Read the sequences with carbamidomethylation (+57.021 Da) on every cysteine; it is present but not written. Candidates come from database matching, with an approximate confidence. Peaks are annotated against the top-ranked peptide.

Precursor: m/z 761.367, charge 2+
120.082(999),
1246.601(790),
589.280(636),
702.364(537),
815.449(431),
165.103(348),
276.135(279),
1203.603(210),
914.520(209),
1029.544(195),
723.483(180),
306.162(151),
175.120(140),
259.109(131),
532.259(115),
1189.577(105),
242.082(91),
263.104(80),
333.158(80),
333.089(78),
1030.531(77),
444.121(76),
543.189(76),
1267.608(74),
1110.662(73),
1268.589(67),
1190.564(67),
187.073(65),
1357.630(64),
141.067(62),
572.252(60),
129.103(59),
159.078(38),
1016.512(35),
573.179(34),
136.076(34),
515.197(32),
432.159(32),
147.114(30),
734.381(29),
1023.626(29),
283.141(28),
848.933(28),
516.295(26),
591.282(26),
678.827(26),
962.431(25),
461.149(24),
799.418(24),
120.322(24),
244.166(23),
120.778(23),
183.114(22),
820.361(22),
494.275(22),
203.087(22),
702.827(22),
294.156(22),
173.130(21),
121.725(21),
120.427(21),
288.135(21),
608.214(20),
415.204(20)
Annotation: F immonium at 120.082; y_1 at 175.120; b_2-NH3 at 259.109; b_2 at 276.135; y_2 at 306.162; internal-GCD at 333.089; b_3 at 333.158; internal-GCDV at 432.159; internal-QGCD at 461.149; y_4 at 532.259; y_5-NH3 at 572.252; y_5 at 589.280; b_5 at 608.214; y_12-H2O 2+ at 678.827; y_6 at 702.364; y_7 at 815.449; y_8 at 914.520; y_9 at 1029.544; y_10 at 1189.577; y_11 at 1246.601; y_12-NH3 at 1357.630
Peptide call: FQGCDVILGPEMR
Confidence in the match: high, 99%
Other candidates: nothing close
Matched intensity: 69%
Bonds covered: 10 of 12
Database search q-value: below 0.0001

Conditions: Sample: Arabidopsis thaliana. Experimental condition: strain: Col-0; genotype: wild type; material: seedlings (cotyledons); treatment: lincomycin; time: 6 days after sowing; extract: soluble protein fraction. Enzyme used for proteolysis: trypsin. Source instrument: Q Exactive.